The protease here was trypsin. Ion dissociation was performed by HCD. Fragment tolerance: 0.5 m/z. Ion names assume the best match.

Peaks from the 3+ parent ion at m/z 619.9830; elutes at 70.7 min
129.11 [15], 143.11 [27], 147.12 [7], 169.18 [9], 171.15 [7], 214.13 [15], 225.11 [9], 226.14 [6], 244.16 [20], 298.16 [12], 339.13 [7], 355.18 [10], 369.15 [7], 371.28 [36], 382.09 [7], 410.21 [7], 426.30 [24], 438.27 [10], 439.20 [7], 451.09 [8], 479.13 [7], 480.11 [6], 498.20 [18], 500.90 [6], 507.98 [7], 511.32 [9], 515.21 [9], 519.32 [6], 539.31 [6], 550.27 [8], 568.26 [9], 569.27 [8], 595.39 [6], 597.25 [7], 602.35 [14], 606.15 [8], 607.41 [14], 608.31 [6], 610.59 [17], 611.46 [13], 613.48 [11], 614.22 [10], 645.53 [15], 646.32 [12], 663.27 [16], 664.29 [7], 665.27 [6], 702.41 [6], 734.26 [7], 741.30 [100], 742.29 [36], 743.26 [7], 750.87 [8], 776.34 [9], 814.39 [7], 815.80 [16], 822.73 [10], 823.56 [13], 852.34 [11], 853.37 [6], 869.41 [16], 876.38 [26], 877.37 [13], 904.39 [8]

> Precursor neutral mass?
1856.927 Da, obtained as 3 × (m/z − 1.00728).

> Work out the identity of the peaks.
- y1+, 147.12
- y2+, 244.16
- y5+, 515.21
- y7+, 741.30
- y7++, 371.28
- y8+, 869.41
- y12++, 597.25
- b2+, 143.11
- b3+, 214.13
- b7+, 568.26
- b10++, 410.21
- b11+, 876.38
- y1-H2O+, 129.11
- y3-H2O+, 355.18
- y5-NH3+, 498.20
- b15-H2O++, 663.27
- b6+ or y10-H2O++, 511.32
- p-H2O+++, 614.22
- y7+ 13C, 742.29
- b11+ 13C, 877.37

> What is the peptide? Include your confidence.
AAAPAEGPPGGIQPEAAEPK 99%